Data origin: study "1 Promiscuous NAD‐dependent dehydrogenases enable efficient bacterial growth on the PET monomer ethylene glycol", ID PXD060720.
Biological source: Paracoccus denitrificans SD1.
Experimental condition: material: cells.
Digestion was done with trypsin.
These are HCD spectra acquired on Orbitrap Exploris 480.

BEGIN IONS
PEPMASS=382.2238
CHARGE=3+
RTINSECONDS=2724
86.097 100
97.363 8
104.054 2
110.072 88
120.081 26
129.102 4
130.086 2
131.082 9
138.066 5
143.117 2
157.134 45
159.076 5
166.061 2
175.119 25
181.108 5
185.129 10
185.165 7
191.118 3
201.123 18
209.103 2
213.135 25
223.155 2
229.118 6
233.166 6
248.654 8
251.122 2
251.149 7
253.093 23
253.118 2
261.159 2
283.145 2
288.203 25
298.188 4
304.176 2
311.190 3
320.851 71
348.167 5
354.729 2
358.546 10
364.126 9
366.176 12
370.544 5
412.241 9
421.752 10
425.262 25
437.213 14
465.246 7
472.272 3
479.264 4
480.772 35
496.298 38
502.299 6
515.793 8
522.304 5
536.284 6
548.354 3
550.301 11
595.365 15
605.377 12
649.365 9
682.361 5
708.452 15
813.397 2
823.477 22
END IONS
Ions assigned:
| m/z | ion |
|---|---|
| 175.119 | y1 +R |
| 288.203 | y2 +L |
| 425.262 | y3 +H |
| 213.135 | y3^2+ |
| 496.298 | y4 +A |
| 248.654 | y4^2+ |
| 595.365 | y5 +V |
| 298.188 | y5^2+ |
| 708.452 | y6 +L |
| 354.729 | y6^2+ |
| 823.477 | y7 +D |
| 412.241 | y7^2+ |
| 480.772 | y8^2+ +H |
| 320.851 | y8^3+ |
| 358.546 | y9^3+ +L |
| 185.129 | b2 +AL |
| 437.213 | b4 +HD |
| 550.301 | b5 +L |
| 649.365 | b6 +V |
| 304.176 | b3-18 |
| 157.134 | a2 |
| 522.304 | a5 |
| 181.108 | internal AH-28 |
| 201.123 | internal DL-28 |
| 209.103 | internal AH |
| 223.155 | internal LH-28 |
| 229.118 | internal DL |
| 251.149 | internal LH |
| 253.093 | internal HD |
| 366.176 | internal LHD |
| 465.246 | internal HDLV |
| 479.264 | internal LHDL |
| 86.097 | imm(L/I) |
| 110.072 | imm(H) |
Best hit: ALHDLVAHLR
ID confidence: 99%
Elemental formula: C51H85N17O13
Theoretical neutral mass: 1143.6513 Da
Error: -1.5 ppm
Explained intensity: 81%
Cleavages seen: 9 of 9
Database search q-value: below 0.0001
From protein: CHAD domain containing protein (Pden_0072, A1AY45)
Observed mass: 1143.650 Da